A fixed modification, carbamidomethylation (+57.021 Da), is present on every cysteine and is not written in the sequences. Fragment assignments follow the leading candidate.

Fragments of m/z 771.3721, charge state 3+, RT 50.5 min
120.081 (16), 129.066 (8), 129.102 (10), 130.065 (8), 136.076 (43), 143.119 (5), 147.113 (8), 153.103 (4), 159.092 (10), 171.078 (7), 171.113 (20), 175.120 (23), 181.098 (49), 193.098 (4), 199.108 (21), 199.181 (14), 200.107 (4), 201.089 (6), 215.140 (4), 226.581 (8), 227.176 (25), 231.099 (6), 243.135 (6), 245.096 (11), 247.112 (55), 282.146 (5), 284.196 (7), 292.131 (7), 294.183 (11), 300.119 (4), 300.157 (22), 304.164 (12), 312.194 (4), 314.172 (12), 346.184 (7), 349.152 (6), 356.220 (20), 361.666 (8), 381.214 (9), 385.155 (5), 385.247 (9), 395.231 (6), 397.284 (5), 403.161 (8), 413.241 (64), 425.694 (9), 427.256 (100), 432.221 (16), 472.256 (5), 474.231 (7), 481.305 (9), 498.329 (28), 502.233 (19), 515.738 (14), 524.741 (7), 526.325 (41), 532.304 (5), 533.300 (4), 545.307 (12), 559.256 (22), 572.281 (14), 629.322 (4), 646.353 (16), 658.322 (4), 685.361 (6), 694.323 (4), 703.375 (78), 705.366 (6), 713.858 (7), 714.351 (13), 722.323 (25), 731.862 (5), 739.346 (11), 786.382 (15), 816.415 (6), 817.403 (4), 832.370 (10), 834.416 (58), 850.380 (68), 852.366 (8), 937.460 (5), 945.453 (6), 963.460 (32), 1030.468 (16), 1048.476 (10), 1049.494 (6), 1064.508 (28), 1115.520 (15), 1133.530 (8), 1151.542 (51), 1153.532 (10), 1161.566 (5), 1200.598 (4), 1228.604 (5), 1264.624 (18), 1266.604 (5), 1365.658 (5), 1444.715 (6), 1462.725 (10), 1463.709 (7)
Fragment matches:
136.076: imm(Y)
143.119: int. AV-CO
171.113: int. AV
175.120: y_1
181.098: b_2-CH4SO
199.108: int. PT
215.140: int. TL
231.099: int. TE
245.096: b_2
292.131: int. YQ
294.183: int. PTL-H2O
304.164: y_2
312.194: int. PTL
349.152: int. GYQ
385.155: b_4-H2O
403.161: b_4
432.221: y_3
502.233: b_5
545.307: y_4
559.256: b_6
629.322: y_5-NH3
646.353: y_5
658.322: b_7-CH4SO
685.361: y_6-H2O
694.323: a_7
703.375: y_6
722.323: b_7
731.862: y_13 2+
786.382: b_8-CH4SO
816.415: y_7-H2O
832.370: b_8-H2O
834.416: y_7
850.380: b_8
945.453: y_8-H2O
963.460: y_8
1030.468: b_10-H2O
1048.476: b_10
1064.508: y_9
1133.530: y_10-H2O
1151.542: y_10
1161.566: b_11
1264.624: y_11
1365.658: y_12
1444.715: y_13-H2O
1462.725: y_13
Candidates, best first:
1. M[Oxidation]PSAVGYQPTLSTEMGTLQER [0.99]
Modified residues: oxidation on M1 | Calculated mass: 2311.0824 Da | Intensity explained: 53% | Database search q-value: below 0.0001 | From protein: ATP synthase subunit beta, chloroplastic (atpB, P19366) | Position in protein: 292-312 | Residues whose order the peaks leave open: M1-P2, S3-A4

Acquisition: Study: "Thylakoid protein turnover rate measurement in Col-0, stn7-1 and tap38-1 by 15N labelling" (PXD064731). The sample comes from Arabidopsis thaliana. The sample: strain: Col-0; genotype: wild type; treatment: 15N metabolic labelling. Protein digestion was performed with trypsin. Instrument used: Orbitrap Exploris 240. Fragmentation used: HCD.